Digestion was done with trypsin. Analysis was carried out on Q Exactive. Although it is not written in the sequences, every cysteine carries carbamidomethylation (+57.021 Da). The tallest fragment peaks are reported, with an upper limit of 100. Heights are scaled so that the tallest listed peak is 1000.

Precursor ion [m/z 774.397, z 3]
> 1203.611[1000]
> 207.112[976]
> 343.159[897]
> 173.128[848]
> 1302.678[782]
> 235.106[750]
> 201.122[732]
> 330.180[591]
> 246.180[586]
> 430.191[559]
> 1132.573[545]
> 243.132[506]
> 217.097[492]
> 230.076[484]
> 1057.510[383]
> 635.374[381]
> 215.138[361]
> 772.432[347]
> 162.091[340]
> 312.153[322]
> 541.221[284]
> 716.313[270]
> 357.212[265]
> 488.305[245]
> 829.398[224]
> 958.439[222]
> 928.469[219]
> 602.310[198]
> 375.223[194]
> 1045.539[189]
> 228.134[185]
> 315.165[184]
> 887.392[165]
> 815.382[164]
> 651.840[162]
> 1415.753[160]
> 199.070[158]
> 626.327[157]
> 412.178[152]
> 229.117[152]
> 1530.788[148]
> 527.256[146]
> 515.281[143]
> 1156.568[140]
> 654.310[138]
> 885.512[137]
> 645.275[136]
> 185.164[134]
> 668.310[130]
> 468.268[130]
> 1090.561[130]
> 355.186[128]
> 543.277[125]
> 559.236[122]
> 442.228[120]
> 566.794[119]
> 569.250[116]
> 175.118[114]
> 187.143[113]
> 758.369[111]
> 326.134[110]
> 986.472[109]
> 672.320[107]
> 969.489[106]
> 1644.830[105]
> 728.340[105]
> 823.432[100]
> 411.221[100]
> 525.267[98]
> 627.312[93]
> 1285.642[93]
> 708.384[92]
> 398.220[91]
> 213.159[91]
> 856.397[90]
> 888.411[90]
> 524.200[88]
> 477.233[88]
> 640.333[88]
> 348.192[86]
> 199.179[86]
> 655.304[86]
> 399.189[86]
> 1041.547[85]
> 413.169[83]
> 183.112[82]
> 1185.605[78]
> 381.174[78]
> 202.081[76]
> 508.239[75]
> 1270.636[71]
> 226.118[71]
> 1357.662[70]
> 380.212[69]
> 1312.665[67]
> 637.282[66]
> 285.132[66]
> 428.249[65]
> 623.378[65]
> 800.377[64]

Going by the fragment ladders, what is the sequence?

From precursor m/z 774.397 and charge 3+, the neutral mass comes to 2320.169 Da.

For the y series, read from the C-terminus and start from water plus a proton (19.018):
y2 246.180: +227.162 = a gap that fits K + V (order open)
y3 375.223: +129.043 = E
y4 488.305: +113.082 = L/I
y5 635.374: +147.069 = F
y6 772.432: +137.058 = H
y7 885.512: +113.080 = L/I
y8 1045.539: +160.027 = C(+57.02)
y9 1132.573: +87.034 = S
y10 1203.611: +71.038 = A
y11 1302.678: +99.067 = V
y12 1415.753: +113.075 = L/I
y13 1530.788: +115.035 = D
y14 1644.830: +114.042 = N
Taking the last y ion from MH+ leaves 676.35 = residues not identified by this step

Reading from the N-terminal end, the b series starts at a proton (1.007):
b2 235.106: +234.099 = a gap that fits A + Y, or F + S, or H + P (order open)
b3 348.192: +113.086 = L/I
b4 477.233: +129.041 = E

Across the two ladders, b 477.233 to the complement of y 1644.830: 200.12 = a gap that fits L/I + S, or T + V (order open)

That gives (234.099 Da)LE(200.12 Da)NDLVASCLHFLE(227.162 Da); these steps do not settle the rest. Leu and Ile weigh the same, so both are written L.

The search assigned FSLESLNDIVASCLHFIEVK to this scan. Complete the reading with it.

Gap 234.099 -> FS (234.100)
Gap 200.12 -> SL (200.116)
Gap 227.162 -> VK (227.163)
Whole peptide: calculated 2320.177 Da, measured 2320.169.

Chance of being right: 99%
Peaks accounted for:
y10: 1203.611
a2: 207.112
internal LND: 343.159
internal SL-CO: 173.128
y11: 1302.678
b2: 235.106
internal SL: 201.122
b3-H2O: 330.180
y2: 246.180
internal SLND: 430.191
y9: 1132.573
internal LE: 243.132
b2-H2O: 217.097
internal ND: 230.076
y5: 635.374
internal LE-CO: 215.138
y6: 772.432
y3-H2O: 357.212
y4: 488.305
y10²⁺: 602.310
y3: 375.223
y8: 1045.539
internal LN: 228.134
internal SLN: 315.165
y11²⁺: 651.840
y12: 1415.753
internal DI: 229.117
y13: 1530.788
internal HFIE: 527.256
y7: 885.512
internal IV-CO: 185.164
internal NDIV: 442.228
y9²⁺: 566.794
y14: 1644.830
y11-NH3: 1285.642
y12²⁺: 708.384
internal IV: 213.159
b8-H2O: 888.411
b4: 477.233
b3: 348.192
internal SL-H2O: 183.112
y10-H2O: 1185.605
internal ND-CO: 202.081
internal HF: 285.132